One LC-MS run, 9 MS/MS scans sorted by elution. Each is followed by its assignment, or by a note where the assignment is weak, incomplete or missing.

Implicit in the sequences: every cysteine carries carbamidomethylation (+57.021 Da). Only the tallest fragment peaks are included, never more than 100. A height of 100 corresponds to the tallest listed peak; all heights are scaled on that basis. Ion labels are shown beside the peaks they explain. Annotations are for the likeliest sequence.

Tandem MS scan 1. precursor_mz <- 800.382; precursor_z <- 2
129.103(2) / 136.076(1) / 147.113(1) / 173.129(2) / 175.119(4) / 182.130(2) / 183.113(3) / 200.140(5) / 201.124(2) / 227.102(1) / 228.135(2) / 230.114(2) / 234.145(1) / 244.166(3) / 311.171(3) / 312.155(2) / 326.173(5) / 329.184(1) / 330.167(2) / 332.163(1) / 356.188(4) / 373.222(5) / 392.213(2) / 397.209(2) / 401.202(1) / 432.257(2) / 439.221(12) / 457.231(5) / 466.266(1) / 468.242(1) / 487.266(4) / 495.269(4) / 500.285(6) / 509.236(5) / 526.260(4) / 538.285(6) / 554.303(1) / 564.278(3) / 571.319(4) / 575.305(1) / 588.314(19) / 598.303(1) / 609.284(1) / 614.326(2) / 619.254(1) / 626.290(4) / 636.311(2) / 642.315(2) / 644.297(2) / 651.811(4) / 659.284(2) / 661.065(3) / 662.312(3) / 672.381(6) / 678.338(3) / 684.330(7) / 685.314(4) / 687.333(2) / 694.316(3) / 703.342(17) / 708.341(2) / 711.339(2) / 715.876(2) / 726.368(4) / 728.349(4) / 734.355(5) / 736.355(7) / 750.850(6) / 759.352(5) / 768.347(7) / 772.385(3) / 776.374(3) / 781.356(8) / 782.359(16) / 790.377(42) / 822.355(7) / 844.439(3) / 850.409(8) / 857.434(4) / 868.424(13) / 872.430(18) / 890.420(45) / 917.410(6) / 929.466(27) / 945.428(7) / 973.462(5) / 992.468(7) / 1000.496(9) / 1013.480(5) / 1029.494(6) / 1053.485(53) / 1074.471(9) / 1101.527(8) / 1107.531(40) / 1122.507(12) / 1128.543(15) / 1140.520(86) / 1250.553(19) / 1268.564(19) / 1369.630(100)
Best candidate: unknown

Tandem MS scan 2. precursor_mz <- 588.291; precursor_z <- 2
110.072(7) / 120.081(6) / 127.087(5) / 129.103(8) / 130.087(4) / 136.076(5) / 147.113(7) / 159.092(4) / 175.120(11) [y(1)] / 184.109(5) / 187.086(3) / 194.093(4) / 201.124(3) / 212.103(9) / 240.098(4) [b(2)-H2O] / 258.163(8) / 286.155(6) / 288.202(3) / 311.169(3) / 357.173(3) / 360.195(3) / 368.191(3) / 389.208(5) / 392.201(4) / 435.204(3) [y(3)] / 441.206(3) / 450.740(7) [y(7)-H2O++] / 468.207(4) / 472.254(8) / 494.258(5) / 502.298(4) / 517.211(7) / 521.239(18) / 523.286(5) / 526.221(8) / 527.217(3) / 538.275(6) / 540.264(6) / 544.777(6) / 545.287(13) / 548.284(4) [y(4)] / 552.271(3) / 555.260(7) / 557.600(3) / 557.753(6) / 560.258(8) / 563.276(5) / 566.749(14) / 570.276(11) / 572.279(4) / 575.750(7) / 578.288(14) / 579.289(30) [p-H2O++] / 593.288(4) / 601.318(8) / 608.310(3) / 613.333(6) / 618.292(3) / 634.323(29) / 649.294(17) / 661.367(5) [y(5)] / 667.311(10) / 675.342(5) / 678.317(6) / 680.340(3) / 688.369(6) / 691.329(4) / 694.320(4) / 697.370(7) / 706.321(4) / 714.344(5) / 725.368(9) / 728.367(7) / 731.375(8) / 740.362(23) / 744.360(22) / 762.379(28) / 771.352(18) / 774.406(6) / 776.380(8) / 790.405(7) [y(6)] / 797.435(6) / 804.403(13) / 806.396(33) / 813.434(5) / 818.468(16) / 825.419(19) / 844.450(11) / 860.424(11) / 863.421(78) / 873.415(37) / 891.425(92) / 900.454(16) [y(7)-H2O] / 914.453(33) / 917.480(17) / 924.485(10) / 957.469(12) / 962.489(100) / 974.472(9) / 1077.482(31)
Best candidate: QEQELLEMR
Match confidence: 0.60
Runners-up: anything else (0.40)
Another precursor seems to contribute: VWEQIDQMK (2+, m/z 588.79): 147.113 y(1), 286.155 b(2), 521.239 y(4), 634.323 y(5), 762.379 y(6), 891.425 y(7)

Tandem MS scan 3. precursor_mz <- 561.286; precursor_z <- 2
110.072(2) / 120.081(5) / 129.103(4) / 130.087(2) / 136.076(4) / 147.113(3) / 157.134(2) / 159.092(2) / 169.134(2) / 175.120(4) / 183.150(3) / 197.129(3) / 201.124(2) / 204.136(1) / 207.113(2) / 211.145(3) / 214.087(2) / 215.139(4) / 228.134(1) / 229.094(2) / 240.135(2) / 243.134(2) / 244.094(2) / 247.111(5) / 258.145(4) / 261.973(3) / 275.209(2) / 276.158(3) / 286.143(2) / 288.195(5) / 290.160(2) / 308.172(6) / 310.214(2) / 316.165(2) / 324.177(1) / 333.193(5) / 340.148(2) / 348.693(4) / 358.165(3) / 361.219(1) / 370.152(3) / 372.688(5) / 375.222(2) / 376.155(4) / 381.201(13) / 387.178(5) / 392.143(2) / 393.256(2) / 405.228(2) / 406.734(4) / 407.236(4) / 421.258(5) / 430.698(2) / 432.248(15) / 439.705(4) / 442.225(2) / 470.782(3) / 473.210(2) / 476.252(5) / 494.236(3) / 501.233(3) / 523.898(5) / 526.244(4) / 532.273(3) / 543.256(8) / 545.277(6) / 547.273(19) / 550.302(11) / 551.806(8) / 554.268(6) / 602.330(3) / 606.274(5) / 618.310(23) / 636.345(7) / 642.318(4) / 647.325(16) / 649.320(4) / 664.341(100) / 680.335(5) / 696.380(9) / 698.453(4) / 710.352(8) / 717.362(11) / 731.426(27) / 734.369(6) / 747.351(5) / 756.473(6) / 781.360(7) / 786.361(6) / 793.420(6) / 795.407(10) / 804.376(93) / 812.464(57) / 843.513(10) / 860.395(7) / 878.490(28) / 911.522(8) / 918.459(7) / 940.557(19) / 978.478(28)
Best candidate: not identified

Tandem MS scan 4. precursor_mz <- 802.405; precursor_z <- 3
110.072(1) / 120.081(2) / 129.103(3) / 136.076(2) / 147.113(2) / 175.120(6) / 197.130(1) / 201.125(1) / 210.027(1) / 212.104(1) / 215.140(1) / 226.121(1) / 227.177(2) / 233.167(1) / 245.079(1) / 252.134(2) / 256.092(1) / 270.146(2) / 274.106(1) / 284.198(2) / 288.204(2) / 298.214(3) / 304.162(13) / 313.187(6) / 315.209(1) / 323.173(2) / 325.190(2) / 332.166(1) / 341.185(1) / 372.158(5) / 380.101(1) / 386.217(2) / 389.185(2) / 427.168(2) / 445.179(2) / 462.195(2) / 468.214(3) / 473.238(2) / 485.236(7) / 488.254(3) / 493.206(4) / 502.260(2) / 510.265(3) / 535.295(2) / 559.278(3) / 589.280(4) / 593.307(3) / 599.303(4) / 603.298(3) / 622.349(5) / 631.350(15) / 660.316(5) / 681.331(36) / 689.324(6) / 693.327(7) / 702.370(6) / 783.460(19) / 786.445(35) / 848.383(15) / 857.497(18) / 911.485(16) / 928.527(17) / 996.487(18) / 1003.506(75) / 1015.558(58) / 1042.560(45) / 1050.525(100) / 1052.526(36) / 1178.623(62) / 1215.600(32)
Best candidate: none found

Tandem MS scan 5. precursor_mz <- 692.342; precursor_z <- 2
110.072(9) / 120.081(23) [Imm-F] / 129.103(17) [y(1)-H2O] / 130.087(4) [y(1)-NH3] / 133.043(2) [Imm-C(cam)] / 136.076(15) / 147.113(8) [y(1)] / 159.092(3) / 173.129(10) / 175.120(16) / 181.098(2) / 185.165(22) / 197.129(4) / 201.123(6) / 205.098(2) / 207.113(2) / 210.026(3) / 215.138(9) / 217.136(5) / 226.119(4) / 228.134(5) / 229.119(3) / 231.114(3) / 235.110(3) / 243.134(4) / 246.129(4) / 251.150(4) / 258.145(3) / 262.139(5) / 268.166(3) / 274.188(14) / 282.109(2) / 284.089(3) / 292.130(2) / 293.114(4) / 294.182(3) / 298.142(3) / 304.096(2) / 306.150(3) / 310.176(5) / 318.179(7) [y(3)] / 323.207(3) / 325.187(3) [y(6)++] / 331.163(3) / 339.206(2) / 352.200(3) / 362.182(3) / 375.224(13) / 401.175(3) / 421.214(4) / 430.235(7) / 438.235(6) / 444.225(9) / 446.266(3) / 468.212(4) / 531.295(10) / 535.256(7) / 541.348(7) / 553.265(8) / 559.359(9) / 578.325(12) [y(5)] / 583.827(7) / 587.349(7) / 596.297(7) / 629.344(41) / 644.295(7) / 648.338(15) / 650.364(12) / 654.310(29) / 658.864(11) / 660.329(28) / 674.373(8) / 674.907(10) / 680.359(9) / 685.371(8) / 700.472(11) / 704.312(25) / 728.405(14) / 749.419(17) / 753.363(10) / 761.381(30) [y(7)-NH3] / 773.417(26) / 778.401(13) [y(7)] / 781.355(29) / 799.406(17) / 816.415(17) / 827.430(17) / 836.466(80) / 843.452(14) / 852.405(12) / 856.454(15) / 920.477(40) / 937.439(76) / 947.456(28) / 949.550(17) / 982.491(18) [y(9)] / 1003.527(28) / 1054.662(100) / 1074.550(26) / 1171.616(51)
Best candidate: AAVCGFEAFINGK
Match confidence: 0.55
Runners-up: anything else (0.45)

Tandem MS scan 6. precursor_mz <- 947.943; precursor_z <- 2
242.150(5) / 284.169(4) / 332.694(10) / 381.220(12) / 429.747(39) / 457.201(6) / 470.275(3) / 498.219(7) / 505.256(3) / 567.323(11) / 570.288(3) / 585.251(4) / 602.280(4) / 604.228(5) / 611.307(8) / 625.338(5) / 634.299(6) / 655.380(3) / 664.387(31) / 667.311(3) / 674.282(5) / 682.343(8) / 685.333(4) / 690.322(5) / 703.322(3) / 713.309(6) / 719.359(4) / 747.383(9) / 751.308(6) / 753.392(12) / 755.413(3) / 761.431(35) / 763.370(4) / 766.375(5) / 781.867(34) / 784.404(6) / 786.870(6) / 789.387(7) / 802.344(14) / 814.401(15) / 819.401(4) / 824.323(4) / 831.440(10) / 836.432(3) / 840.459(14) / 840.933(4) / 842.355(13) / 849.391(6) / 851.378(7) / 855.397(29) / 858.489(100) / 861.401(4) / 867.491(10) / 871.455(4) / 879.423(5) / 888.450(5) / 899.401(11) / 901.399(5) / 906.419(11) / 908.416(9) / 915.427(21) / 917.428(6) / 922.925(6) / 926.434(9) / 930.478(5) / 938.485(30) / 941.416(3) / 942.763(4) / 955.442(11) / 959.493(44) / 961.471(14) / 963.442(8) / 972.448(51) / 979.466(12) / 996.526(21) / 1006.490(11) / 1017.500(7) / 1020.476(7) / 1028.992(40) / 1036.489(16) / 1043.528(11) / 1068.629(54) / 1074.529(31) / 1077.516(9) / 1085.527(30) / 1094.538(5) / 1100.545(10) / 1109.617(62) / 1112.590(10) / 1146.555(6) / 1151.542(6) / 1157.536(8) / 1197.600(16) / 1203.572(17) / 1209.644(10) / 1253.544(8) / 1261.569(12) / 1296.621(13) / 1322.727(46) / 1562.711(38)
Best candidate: unassigned

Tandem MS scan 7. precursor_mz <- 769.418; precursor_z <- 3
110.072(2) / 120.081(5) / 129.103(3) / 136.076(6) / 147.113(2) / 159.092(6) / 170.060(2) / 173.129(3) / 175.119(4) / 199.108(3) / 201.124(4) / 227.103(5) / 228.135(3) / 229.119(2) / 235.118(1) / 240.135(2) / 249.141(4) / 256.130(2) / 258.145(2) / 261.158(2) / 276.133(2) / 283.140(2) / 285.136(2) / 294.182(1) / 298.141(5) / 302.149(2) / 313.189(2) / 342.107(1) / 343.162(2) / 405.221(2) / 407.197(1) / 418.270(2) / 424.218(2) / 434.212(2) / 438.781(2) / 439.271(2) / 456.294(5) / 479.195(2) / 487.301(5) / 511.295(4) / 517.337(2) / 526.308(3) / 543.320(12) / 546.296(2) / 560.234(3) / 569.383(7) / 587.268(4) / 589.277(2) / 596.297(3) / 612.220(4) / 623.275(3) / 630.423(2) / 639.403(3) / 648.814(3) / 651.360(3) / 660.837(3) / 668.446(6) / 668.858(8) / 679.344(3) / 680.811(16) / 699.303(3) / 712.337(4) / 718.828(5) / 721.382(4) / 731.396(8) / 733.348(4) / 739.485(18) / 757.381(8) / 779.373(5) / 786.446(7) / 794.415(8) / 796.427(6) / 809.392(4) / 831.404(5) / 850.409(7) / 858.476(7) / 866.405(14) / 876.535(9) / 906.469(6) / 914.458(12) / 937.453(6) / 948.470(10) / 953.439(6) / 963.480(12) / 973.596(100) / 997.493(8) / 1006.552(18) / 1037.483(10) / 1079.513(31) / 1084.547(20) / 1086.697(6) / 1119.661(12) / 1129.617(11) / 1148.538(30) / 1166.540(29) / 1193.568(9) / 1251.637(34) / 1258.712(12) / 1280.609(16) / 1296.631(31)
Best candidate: no confident match
Part of the spectrum fits: AAASPPRDPTDSLPEAAGLGDIPHAVLPLAR (4+, m/z 769.66): 175.119 y(1), 456.294 y(4), 651.360 b(7), 668.446 y(6), 739.485 y(7), 973.596 y(9), 1079.513 b(11), 1166.540 b(12)

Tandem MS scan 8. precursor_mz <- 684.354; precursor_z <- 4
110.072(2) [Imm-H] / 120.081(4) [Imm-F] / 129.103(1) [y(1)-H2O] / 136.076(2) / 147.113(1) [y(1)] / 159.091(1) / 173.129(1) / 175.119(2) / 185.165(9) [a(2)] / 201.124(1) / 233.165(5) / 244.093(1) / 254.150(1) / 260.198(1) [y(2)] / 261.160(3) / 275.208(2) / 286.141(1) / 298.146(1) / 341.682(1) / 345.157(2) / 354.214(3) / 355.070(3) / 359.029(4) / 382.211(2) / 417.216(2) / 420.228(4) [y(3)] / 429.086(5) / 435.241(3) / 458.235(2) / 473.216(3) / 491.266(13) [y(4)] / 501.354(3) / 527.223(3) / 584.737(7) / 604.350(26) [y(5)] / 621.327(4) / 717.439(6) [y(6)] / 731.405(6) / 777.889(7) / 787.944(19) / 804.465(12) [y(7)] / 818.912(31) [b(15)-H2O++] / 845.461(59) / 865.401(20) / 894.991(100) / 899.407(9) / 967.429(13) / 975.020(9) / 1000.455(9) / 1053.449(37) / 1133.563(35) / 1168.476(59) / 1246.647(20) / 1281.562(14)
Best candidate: VLSFTHPISFHSAETFESLLACLK
Match confidence: 0.90
Explained intensity: 19% | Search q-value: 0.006

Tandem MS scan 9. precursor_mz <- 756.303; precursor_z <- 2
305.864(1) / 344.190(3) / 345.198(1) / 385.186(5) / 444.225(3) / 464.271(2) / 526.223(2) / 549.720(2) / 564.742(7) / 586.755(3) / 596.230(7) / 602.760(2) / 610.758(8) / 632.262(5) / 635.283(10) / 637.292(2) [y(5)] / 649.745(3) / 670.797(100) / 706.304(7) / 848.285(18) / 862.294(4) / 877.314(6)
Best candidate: DWEEEGEDAFER
Match confidence: 0.60
Runners-up: anything else (0.40)

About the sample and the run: Species in the dataset: Homo sapiens and Toxoplasma gondii RH. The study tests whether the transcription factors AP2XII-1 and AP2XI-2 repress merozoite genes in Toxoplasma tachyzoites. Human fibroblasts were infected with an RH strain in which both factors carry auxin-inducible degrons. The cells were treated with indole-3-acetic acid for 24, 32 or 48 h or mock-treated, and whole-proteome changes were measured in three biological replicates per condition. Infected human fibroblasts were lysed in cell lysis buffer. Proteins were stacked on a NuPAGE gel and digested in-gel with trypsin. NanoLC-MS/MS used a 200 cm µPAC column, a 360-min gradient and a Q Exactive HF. Sample conditions: strain: RH AP2XII-1 mAID / AP2XI-2 mAID; material: infected human foreskin fibroblast cells; genotype: AP2XII-1 and AP2XI-2 conditional double knockdown (auxin-inducible degron); treatment: indole-3-acetic acid (AP2 depletion); time: 48 h; medium: DMEM with 10% fetal bovine serum. The proteins were cleaved with trypsin. Measured on Q Exactive HF.